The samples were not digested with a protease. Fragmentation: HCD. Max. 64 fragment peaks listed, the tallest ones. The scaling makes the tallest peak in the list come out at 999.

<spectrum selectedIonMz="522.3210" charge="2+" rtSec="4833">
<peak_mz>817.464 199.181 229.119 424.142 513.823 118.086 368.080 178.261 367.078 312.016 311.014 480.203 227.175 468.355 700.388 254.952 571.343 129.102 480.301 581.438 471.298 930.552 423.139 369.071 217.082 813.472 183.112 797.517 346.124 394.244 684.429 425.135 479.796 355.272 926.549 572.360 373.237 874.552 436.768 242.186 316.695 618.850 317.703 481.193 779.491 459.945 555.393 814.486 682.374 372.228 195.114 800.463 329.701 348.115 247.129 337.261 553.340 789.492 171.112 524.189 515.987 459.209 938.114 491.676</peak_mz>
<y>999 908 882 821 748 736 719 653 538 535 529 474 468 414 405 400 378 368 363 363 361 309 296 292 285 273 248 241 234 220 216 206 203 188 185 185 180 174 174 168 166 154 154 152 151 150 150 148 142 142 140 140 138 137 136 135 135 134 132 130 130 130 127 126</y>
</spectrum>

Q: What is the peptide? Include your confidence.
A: ILKLLSEEV [secure]

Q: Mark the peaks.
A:
ion	m/z
y1	118.086
a2	199.181
b2	227.175
y2-18	229.119
y2	247.129
b3-18	337.261
internal SEE	346.124
b3	355.272
internal LSEE	459.209
b4	468.355
b5	581.438
b7	797.517
y7	817.464
b8	926.549
y8	930.552